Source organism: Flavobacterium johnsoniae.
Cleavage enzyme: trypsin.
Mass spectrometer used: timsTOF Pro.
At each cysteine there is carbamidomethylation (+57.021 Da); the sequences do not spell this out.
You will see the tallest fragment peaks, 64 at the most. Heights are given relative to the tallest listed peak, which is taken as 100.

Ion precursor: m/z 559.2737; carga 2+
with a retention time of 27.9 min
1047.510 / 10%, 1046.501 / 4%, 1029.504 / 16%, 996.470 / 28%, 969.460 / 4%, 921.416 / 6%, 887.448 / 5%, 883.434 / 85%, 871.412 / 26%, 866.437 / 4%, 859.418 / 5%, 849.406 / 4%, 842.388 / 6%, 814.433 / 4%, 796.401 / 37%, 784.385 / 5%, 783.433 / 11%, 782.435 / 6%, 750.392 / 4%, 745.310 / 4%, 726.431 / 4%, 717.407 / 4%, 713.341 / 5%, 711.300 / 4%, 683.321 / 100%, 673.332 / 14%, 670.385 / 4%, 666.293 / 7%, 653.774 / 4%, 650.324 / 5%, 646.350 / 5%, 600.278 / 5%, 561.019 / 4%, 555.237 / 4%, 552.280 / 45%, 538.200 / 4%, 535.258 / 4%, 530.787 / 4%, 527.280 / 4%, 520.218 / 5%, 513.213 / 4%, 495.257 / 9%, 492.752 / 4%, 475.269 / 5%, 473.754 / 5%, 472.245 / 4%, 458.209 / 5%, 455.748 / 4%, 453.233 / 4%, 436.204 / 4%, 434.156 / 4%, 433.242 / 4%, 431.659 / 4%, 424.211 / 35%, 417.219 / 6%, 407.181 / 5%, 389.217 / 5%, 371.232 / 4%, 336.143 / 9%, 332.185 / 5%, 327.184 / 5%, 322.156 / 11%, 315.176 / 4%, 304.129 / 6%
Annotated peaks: 304.129 -> b(3)-H2O+ | 417.219 -> b(4)-H2O+ | 495.257 -> y(4)+ | 535.258 -> y(5)-NH3+ | 552.280 -> y(5)+ | 666.293 -> y(6)-NH3+ | 683.321 -> y(6)+ | 796.401 -> y(7)+ | 883.434 -> y(8)+ | 1046.501 -> y(9)+
Rank 1: AYSIMGAYNK
Conf.: confident
Modified residues: none | Formula: C50H76N12O15S | Monoisotopic mass: 1116.5274 Da | Error: +4.9 ppm | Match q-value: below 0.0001 | Precursor neutral mass: 1116.533 Da | Order not fixed by the main ion series: A7-K10